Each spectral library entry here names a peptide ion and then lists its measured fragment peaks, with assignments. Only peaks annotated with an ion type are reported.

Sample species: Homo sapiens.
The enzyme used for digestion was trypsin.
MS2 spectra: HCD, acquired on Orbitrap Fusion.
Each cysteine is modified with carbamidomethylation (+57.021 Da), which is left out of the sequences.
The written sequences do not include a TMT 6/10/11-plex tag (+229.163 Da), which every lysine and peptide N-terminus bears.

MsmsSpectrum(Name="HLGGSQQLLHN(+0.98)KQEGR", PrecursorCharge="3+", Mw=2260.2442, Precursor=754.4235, MZ=[110.071, 175.119, 230.170, 232.140, 339.234, 367.229, 423.753, 469.256, 480.313, 481.267, 525.799, 549.797, 606.339, 708.385, 748.420, 748.751, 809.446, 846.501, 891.478, 937.508, 944.505, 948.020, 961.527, 1015.562, 1050.593, 1098.586, 1163.673, 1211.673, 1300.732, 1415.761], int=[132, 100, 479, 294, 103, 434, 1000, 371, 224, 727, 137, 200, 86, 85, 302, 604, 149, 494, 392, 187, 116, 372, 400, 108, 219, 264, 271, 103, 216, 331], assignment=["immonium H", "y1", "cleaved tag", "y2", "a1", "b1", "y5 2+", "b7 2+", "b2", "y6 2+", "b8 2+", "y7 2+", "y8 2+", "b11 2+", "parent-H2O 3+", "parent-NH3 3+", "b6", "y5", "y14 2+", "b7", "y6-NH3", "y15 2+", "y6", "b14 2+", "b8", "y7", "b9", "y8", "b10", "b11"])
Reliability: confident, 99%

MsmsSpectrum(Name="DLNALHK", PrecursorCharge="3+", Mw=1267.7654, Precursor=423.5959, MZ=[110.071, 230.170, 257.171, 313.713, 345.197, 376.275, 430.286, 458.281, 495.324, 513.334, 544.330, 572.324, 615.367, 626.419, 643.361, 728.451, 756.446], int=[526, 315, 612, 49, 216, 874, 50, 319, 50, 822, 86, 1000, 279, 100, 755, 92, 199], assignment=["immonium H", "cleaved tag", "y2 2+", "y3 2+", "b1", "y1", "a2", "b2", "y2-H2O", "y2", "a3", "b3", "a4", "y3", "b4", "a5", "b5"])
Reliability: confident, 99%

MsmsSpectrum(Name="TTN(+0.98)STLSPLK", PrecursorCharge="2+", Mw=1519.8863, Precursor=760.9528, MZ=[230.170, 331.218, 376.276, 432.266, 547.290, 586.413, 634.324, 673.445, 735.372, 751.946, 786.530, 848.456, 887.581, 907.491, 917.479, 935.490, 974.608, 1089.631, 1145.633], int=[860, 266, 651, 101, 781, 1000, 154, 609, 306, 472, 187, 450, 114, 119, 179, 565, 593, 101, 141], assignment=["cleaved tag", "b1", "y1", "b2", "b3", "y3", "b4", "y4", "b5", "parent-H2O 2+", "y5", "b6", "y6", "a7", "b7-H2O", "b7", "y7", "y8", "b9"])
Reliability: confident, 99%